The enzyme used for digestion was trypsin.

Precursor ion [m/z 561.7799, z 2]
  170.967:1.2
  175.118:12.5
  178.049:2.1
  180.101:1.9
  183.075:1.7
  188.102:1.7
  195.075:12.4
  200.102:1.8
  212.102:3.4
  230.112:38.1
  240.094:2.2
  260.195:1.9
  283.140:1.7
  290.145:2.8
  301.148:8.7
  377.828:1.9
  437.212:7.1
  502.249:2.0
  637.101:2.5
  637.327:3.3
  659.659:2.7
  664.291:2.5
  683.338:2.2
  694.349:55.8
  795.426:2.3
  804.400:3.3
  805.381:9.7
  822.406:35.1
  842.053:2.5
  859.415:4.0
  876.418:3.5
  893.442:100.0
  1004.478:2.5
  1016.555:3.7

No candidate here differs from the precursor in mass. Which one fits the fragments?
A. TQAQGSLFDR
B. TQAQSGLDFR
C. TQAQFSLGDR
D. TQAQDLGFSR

A; TQAQGSLFDR. Matching the b and y ions to the spectrum gives 9 for A, 7 for B, 7 for C and 6 for D.

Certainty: 0.99
Marked peaks: 175.12 (y1), 200.10 (internal QA), 212.10 (b2-H2O), 230.11 (b2), 283.14 (b3-H2O), 290.15 (y2), 301.15 (b3), 437.21 (y3), 502.25 (y9-H2O++), 637.33 (y5), 694.35 (y6), 804.40 (y7-H2O), 805.38 (y7-NH3), 822.41 (y7), 876.42 (y8-NH3), 893.44 (y8), 1004.48 (y9-NH3)